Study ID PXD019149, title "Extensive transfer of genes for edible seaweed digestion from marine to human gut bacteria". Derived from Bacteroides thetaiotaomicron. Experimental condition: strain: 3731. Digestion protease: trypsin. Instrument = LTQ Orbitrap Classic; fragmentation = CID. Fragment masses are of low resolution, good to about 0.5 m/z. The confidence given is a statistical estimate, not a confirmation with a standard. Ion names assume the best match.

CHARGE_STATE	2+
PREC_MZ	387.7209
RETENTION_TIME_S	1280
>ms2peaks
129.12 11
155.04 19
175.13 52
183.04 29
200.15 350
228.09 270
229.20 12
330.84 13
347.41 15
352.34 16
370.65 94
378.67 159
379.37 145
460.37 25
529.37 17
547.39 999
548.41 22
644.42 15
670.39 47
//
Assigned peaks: 460.37: y4; 547.39: y5; 228.09: b2; 200.15: a2; 378.67: precursor-H2O++; 548.41: y5 M+1
Likeliest peptide: NISIAEK
Estimated confidence: almost certain
Modifications: none; Chemical formula: C33H59N9O12; Mass error: -1.4 ppm; Matched intensity: 79%; Protein: Rubrerythrin (rbr, A0A0P0FUT1); Position in protein: 124-130; Stretches of unproven order: N1-I2, I4-K7